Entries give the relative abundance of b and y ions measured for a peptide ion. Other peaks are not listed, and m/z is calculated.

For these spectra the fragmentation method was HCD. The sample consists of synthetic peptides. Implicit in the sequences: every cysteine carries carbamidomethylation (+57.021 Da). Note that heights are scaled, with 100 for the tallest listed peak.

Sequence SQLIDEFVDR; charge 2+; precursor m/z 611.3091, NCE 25
175.12 7 y1
216.10 100 b2
290.15 6 y2
329.18 55 b3
389.21 5 y3
442.27 9 b4
503.76 3 y8^2
536.28 11 y4
557.29 2 b5
567.79 1 y9^2
665.33 13 y5
686.34 1 b6
780.35 71 y6
893.44 66 y7
1006.52 75 y8

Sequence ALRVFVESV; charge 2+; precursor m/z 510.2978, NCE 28
118.09 30 y1
185.13 1 b2
205.12 79 y2
294.19 2 b5^2
334.16 5 y3
341.23 6 b3
343.72 3 b6^2
408.24 4 b7^2
433.23 1 y4
440.30 4 b4
451.76 4 b8^2
587.37 24 b5
686.43 53 b6
815.48 100 b7
835.47 3 y7
902.51 30 b8

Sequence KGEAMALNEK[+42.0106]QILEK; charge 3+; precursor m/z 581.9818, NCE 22
147.11 36 y1
276.16 46 y2
294.64 3 b6^2
315.69 5 y5^2
351.19 11 b7^2
386.20 5 b4
389.24 49 y3
400.75 17 y6^2
408.21 5 b8^2
465.27 24 y7^2
472.73 14 b9^2
502.32 28 y4
517.24 23 b5
522.29 76 y8^2
557.78 27 b10^2
578.83 15 y9^2
588.28 100 b6
614.35 4 y10^2
621.81 48 b11^2
630.38 75 y5
678.35 45 b12^2
701.37 92 b7
734.90 21 b13^2
799.42 21 b14^2
800.49 59 y6
815.41 40 b8
929.53 40 y7
944.45 31 b9
1043.57 40 y8
1114.56 4 b10
1242.61 5 b11

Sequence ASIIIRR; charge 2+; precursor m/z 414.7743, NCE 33
159.08 10 b2
175.12 100 y1
272.16 5 b3
279.20 6 y4^2
331.22 5 y2
335.74 16 y5^2
379.26 25 y6^2
385.24 6 b4
444.30 12 y3
557.39 21 y4
654.43 14 b6
670.47 5 y5

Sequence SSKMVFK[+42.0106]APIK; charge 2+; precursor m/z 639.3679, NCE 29
147.11 17 y1
175.07 4 b2
260.20 4 y2
267.14 1 b5^2
303.17 23 b3
357.25 45 y3
425.73 2 b7^2
428.29 24 y4
434.21 45 b4
461.25 5 b8^2
488.29 5 y8^2
533.28 25 b5
552.34 52 y9^2
595.85 12 y10^2
598.39 25 y5
680.34 12 b6
745.46 90 y6
844.53 100 y7
850.45 10 b7
921.49 16 b8
975.57 96 y8
1103.66 6 y9
1131.62 7 b10

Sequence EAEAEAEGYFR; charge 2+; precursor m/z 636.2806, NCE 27
175.12 9 y1
201.09 78 b2
322.19 19 y2
330.13 35 b3
371.68 1 y6^2
401.17 13 b4
436.20 1 y7^2
471.72 3 y8^2
485.25 8 y3
530.21 7 b5
536.24 2 y9^2
542.27 68 y4
601.25 4 b6
671.31 53 y5
730.29 1 b7
742.35 100 y6
871.39 54 y7
942.43 47 y8
1071.47 21 y9
1142.51 2 y10

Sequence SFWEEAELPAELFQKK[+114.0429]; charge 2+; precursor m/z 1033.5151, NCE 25
235.11 2 b2
261.16 7 y1
389.25 9 y2
421.19 5 b3
517.31 4 y3
550.23 7 b4
664.38 9 y4
679.27 7 b5
750.31 11 b6
777.46 7 y5
823.43 3 y13^2
879.35 25 b7
906.50 4 y6
916.46 12 y14^2
977.54 3 y7
992.44 20 b8
1074.59 100 y8
1187.68 24 y9
1289.57 1 b11
1316.72 14 y10
1387.76 12 y11
1402.65 2 b12
1516.80 5 y12
1549.72 1 b13
1645.84 3 y13

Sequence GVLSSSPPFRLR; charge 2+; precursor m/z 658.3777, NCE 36
157.10 63 b2
175.12 100 y1
270.18 51 b3
288.20 13 y2
357.21 12 b4
393.24 88 y6^2
436.76 28 y7^2
480.27 26 y8^2
523.79 54 y9^2
580.33 88 y10^2
688.43 26 y5
785.48 78 y6
872.51 44 y7
959.54 35 y8
1028.55 43 b10
1046.57 68 y9
1141.64 12 b11
1159.66 26 y10

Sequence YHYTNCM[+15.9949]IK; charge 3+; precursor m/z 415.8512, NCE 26
147.11 93 y1
260.20 67 y2
284.14 22 y4^2
301.13 100 b2
340.15 13 b5^2
407.23 58 y3
464.19 36 b3
565.24 32 b4
567.26 75 y4
679.28 18 b5
681.31 5 y5
986.35 4 b7